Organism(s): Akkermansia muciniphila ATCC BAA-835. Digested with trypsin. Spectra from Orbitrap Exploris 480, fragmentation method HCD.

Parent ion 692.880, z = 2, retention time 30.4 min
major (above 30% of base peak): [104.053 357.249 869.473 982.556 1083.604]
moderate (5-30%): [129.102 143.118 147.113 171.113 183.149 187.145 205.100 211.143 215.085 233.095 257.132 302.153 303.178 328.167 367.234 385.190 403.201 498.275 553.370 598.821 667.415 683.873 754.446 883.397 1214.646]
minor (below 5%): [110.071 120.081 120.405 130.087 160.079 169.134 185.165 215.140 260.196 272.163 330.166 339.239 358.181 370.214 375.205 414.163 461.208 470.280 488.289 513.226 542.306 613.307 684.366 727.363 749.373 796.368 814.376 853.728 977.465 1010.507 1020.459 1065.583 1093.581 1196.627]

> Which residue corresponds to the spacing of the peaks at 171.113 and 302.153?
A difference of 131.040 is observed; it matches methionine (M), residue mass 131.040.

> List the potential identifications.
GLMTLDSNPVPIK
Probability correct: 0.99

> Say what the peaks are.
104.05 imm M | 129.10 y1-H2O | 130.09 y1-NH3 | 143.12 a2 | 147.11 y1 | 171.11 b2 | 183.15 int. PI-CO | 187.15 int. TL-CO | 205.10 int. MT-CO | 211.14 int. PI | 215.09 int. MT-H2O | 215.14 int. TL | 233.10 int. MT | 260.20 y2 | 302.15 b3 | 330.17 int. TLD | 339.24 y3-H2O | 357.25 y3 | 375.21 a4 | 385.19 b4-H2O | 403.20 b4 | 414.16 int. DSNP | 461.21 int. MTLD | 498.28 b5-H2O | 542.31 y10^2+ | 553.37 y5 | 598.82 y11-H2O^2+ | 613.31 b6-H2O | 667.42 y6 | 683.87 precursor-H2O^2+ | 684.37 precursor-NH3^2+ | 754.45 y7 | 814.38 b8-H2O | 869.47 y8 | 982.56 y9 | 1010.51 b10-H2O | 1083.60 y10 | 1196.63 y11-H2O | 1214.65 y11